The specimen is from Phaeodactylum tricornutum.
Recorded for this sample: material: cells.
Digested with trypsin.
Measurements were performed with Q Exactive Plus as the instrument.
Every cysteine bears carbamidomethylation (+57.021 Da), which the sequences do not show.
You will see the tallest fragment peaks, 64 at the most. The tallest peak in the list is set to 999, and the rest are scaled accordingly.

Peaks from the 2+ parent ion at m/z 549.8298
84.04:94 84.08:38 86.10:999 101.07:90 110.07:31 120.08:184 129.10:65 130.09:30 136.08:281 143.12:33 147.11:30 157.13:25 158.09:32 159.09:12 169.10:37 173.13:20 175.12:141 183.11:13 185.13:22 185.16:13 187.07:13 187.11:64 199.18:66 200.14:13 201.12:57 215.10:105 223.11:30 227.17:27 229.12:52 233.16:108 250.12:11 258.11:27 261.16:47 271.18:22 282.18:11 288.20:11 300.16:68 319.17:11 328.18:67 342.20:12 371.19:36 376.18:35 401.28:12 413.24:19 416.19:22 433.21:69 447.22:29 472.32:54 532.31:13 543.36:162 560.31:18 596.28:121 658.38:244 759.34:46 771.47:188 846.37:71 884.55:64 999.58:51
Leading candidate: VDILDAALLR
Assignment confidence: near certain
Calculated mass: 1097.6445 Da
Mass error: +0.5 ppm
Share of listed intensity explained: 62%
Cleavages seen: 9 of 9
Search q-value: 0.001
Protein's organism: Phaeodactylum tricornutum
Measured neutral mass: 1097.645 Da
Stretches of unproven order: none
Annotation: [(86.10, "Imm-L/I"), (658.38, "y6"), (771.47, "y7"), (543.36, "y5"), (175.12, "y1"), (215.10, "b2"), (300.16, "int(LDA)"), (328.18, "b3"), (199.18, "int(IL-CO)"), (187.11, "a2"), (884.55, "y8"), (201.12, "int(DI-CO)"), (472.32, "y4"), (229.12, "int(DI)"), (999.58, "y9"), (371.19, "int(LDAA)"), (158.09, "y1-NH3"), (258.11, "int(DAA)"), (227.17, "int(IL)"), (157.13, "int(AL-CO)"), (271.18, "y2-NH3"), (185.13, "int(AL)"), (413.24, "int(ILDA)"), (187.07, "int(DA)"), (401.28, "y3"), (342.20, "int(DIL)"), (288.20, "y2")]